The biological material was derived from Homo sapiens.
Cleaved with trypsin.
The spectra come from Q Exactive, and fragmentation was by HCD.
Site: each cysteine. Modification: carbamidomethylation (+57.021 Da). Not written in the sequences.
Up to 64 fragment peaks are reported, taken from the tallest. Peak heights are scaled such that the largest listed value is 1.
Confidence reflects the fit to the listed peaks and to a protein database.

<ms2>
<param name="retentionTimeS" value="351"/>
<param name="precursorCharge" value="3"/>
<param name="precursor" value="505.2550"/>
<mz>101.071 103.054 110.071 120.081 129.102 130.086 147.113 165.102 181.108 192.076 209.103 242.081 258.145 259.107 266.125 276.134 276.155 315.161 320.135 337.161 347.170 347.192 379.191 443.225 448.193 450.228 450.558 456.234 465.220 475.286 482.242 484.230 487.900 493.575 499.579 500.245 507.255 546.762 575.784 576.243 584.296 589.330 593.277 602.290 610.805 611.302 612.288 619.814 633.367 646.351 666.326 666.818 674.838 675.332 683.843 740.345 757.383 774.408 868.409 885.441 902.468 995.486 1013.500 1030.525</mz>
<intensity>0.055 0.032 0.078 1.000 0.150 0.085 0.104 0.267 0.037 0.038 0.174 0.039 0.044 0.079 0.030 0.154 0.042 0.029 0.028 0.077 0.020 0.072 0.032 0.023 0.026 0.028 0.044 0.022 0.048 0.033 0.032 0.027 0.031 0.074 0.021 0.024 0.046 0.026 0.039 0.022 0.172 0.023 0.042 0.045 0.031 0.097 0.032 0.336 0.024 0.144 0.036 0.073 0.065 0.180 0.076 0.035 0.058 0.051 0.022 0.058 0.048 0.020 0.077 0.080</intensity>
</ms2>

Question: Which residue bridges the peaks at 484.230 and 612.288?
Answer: Delta = 128.058; match: glutamine (Q) (residue mass 128.059).

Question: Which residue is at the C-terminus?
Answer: K (lysine).

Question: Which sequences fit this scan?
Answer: FQAHQQQGNKAEK - confident, 99%

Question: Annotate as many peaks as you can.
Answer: 120.081 (imm(F)), 209.103 (AH internal), 584.296 (a5), 276.134 (b2), 129.102 (y1-H2O), 646.351 (y6), 147.113 (y1), 130.086 (y1-NH3), 1030.525 (y9), 259.107 (b2-NH3), 110.071 (imm(H)), 337.161 (QAH internal), 1013.500 (y9-NH3), 683.843 (y12++), 347.192 (y3), 674.838 (y12-H2O++), 885.441 (y8-NH3), 757.383 (y7-NH3), 101.071 (imm(Q)), 774.408 (y7), 465.220 (QAHQ internal), 902.468 (y8), 507.255 (y9-NH3++), 258.145 (y2-H2O), 276.155 (y2), 181.108 (AH-CO internal), 740.345 (b6), 475.286 (y4), 379.191 (y7-NH3++), 612.288 (b5), 266.125 (HQ internal), 484.230 (b4), 589.330 (y5), 443.225 (y8-NH3++), 456.234 (a4), 868.409 (b7), 499.579 (precursor-NH3+++), 347.170 (b3)

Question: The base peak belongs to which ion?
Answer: Identity of m/z 120.081: imm(F) - the immonium ion of phenylalanine.

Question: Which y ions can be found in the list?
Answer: y1, y2, y3, y4, y5, y6, y7, y8, y9 and y12.

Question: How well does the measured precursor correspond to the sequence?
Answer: -0.1 ppm, based on a calculated m/z of 505.2551.

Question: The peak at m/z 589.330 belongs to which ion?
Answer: mz=589.330; ion=y5; description=the last 5 residues (NKAEK), charge 1+